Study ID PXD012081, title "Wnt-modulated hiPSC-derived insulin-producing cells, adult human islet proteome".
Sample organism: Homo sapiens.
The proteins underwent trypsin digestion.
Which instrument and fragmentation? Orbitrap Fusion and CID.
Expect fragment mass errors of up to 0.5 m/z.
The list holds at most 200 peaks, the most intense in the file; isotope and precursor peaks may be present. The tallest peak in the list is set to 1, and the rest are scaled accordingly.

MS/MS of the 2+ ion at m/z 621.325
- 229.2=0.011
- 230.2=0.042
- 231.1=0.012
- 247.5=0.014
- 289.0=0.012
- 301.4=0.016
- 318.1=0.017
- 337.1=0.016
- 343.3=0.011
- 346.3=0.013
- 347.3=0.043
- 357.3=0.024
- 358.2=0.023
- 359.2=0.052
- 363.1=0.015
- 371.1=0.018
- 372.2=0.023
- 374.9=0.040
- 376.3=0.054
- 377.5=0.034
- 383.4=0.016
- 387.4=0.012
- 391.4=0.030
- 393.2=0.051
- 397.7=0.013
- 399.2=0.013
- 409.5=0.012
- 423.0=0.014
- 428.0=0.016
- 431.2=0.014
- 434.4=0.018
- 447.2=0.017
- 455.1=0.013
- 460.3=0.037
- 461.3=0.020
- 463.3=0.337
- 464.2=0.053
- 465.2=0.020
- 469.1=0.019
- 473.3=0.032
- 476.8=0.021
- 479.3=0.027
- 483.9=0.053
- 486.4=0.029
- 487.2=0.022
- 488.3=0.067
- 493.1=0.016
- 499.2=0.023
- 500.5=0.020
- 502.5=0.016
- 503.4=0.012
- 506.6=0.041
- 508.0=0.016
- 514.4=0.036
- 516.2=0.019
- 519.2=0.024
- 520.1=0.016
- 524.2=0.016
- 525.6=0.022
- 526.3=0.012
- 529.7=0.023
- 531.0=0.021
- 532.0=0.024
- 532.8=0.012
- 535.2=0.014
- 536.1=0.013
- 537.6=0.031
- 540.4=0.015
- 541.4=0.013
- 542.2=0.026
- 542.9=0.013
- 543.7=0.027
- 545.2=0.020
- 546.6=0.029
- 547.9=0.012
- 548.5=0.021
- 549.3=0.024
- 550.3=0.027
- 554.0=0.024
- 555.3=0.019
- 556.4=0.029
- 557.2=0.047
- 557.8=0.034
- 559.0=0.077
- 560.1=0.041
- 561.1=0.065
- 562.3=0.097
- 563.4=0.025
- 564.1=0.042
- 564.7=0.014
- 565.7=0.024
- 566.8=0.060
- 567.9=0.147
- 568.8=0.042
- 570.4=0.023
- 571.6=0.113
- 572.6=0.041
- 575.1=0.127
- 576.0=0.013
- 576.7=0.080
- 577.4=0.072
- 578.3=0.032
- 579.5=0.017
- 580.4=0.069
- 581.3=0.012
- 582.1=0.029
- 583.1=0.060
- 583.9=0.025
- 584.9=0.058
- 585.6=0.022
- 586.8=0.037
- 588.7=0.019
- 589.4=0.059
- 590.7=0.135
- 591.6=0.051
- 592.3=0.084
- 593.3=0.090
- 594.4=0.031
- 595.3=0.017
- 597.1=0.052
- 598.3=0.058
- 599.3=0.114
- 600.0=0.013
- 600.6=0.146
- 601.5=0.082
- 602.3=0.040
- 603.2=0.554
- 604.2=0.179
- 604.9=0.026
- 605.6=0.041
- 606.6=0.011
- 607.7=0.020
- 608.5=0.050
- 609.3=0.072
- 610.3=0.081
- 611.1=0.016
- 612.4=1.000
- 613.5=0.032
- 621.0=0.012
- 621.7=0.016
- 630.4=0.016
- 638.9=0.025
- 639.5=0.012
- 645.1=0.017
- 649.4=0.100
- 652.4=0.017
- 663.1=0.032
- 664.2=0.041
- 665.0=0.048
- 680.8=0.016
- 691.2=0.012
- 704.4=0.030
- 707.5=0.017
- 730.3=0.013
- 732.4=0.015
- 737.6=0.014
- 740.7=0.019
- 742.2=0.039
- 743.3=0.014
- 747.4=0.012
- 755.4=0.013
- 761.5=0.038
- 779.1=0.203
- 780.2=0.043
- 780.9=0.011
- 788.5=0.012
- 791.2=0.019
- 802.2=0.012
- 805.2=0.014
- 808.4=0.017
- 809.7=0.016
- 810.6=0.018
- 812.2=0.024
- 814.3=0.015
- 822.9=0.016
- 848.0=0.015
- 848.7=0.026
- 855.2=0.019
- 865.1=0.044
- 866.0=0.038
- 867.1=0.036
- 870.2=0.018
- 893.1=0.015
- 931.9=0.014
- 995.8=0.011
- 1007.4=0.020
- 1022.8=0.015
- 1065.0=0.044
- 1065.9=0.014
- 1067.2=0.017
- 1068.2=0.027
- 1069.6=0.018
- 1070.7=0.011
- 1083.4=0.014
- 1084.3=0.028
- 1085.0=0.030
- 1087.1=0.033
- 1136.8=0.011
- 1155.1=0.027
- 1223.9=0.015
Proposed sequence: [+229.1629]-M[+15.9949]SEGESK[+229.1629]
Probability: 0.98
Also possible: n/a
Modified residues: a TMT 6/10/11-plex tag on the N-terminus, oxidation on M1 and a TMT 6/10/11-plex tag on K7
Molecular formula: C45[13C]8H90N10[15N]2O19S
Backbone bonds with an ion: 4 of 6
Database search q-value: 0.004
Stretches of unproven order: M1-E3
Annotated peaks: y1 = 376.3, y2 = 463.3, y3 = 592.3, y4 = 649.4, b3 = 593.3, y1-NH3 = 359.2, b3-H2O = 575.1, precursor-H2O²⁺ = 612.4, b3-H2O M+1 = 576.0, b3 M+1 = 594.4